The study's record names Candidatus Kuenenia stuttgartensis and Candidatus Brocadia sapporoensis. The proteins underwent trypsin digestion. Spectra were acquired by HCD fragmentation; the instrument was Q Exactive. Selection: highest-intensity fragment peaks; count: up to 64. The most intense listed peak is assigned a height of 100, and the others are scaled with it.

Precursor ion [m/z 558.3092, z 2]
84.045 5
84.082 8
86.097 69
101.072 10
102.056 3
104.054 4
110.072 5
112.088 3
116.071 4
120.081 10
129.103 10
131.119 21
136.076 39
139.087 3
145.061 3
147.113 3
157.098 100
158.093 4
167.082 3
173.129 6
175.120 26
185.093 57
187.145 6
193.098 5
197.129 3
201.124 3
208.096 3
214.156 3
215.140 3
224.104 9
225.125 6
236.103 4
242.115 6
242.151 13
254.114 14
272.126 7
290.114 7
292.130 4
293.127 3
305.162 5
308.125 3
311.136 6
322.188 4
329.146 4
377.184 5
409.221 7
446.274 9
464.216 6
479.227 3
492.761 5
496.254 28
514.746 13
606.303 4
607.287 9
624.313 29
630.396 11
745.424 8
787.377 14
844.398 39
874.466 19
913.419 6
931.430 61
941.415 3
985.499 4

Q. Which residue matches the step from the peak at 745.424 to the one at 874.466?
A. gap=129.042; residue=glutamate (E); residue mass=129.043

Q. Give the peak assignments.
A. immonium L/I 86.097 | y1 175.120 | y8 874.466 | b2 242.151 | y6 630.396 | immonium Q 101.072 | y4 446.274 | y7 745.424 | b2-NH3 225.125 | y9-H2O++ 492.761 | immonium E-H2O 84.045 | y1-NH3 158.093 | y9-NH3 985.499 | immonium E 102.056 | immonium R-NH3 112.088 | a2 214.156

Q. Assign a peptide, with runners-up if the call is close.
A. LQEDAIASIR, high, 99%

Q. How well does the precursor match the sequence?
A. The m/z calculates to 558.3064, so the error is +5.0 ppm.

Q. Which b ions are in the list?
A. b2.

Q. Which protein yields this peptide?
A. Similar to ABC-transporter component (kuste3376, Q1Q2A0, Kuenenia stuttgartiensis), residues 122 to 131; the same sequence is also encoded elsewhere (other genes: 1).

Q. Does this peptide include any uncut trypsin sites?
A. No, none.